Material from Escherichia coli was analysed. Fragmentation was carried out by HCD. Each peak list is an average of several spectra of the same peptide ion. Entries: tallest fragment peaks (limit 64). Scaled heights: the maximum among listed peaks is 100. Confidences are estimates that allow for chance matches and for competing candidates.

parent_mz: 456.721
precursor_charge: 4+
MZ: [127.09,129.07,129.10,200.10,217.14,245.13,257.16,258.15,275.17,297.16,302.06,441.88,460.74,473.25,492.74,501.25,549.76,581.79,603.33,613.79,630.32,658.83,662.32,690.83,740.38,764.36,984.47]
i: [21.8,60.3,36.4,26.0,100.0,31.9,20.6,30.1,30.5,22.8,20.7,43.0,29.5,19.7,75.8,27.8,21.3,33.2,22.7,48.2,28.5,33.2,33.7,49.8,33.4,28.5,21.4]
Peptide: AGAPFGPGANPM(+15.99)HGRDQK (prob. 99%)
Modified residues: oxidation on M12
Elemental formula: C77H118N26O24S
Calculated mass: 1822.8533 Da
Share of listed intensity explained: 96%
Bond coverage: 11 of 17
Organism: Escherichia coli
Matched peaks: 275.17: y2+ +QK, 603.33: y5+ +GRD, 740.38: y6+ +H, 984.47: y8+ +PM(+15.99), 492.74: y8++, 549.76: y9++ +N, 613.79: y11++ +GA, 662.32: y12++ +P, 441.88: y12+++, 690.83: y13++ +G, 764.36: y14++ +F, 129.07: b2+ +AG, 200.10: b3+ +A, 297.16: b4+ +P, 501.25: b6+ +FG, 129.10: y1-H2O+, 257.16: y2-H2O+, 258.15: y2-NH3+, 460.74: y8-CH4SO++, 581.79: y11-CH4SO++, 630.32: y12-CH4SO++, 658.83: y13-CH4SO++, 473.25: a6+, 217.14: internal PF-CO, 245.13: internal PF